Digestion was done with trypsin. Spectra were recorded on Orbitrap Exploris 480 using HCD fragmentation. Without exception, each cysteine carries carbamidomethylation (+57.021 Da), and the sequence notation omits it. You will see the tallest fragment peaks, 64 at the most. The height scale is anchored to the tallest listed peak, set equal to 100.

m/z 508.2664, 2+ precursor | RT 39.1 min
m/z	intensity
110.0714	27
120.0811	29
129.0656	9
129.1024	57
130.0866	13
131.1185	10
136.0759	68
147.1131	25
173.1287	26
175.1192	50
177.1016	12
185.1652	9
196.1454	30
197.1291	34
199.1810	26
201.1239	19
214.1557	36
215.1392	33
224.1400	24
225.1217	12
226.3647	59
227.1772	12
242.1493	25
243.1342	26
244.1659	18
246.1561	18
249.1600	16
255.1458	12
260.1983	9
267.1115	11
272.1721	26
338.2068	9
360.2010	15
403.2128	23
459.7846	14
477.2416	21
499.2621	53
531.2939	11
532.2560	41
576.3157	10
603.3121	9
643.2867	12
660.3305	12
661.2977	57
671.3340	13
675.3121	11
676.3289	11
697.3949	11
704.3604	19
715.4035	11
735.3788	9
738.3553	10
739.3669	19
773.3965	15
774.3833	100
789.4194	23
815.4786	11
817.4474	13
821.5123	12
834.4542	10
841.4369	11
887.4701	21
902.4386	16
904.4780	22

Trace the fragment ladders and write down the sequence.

With a charge of 2+, the precursor at m/z 508.2664 amounts to 1014.518 Da as a neutral molecule.

With water plus a proton (19.018) as the starting point, the y ladder from the C-terminus reads:
y1 175.1192: +156.1014 = R
y2 272.1721: +97.0529 = P
y3 403.2128: +131.0407 = M
y4 532.2560: +129.0432 = E
y5 661.2977: +129.0417 = E
y6 774.3833: +113.0856 = L/I
y7 887.4701: +113.0868 = L/I
From: last y ion; to: whole peptide (MH+); difference: 128.06 = Q

QLLEEMPR matches; calculated mass 1014.517 Da. The ladders do not distinguish L from I.

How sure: 99%
Peaks accounted for:
- 175.1192: y1
- 214.1557: a2
- 224.1400: b2-H2O
- 225.1217: b2-NH3
- 242.1493: b2
- 255.1458: y2-NH3
- 272.1721: y2
- 338.2068: b3-NH3
- 403.2128: y3
- 499.2621: parent-H2O(2+)
- 532.2560: y4
- 643.2867: y5-H2O
- 661.2977: y5
- 774.3833: y6
- 887.4701: y7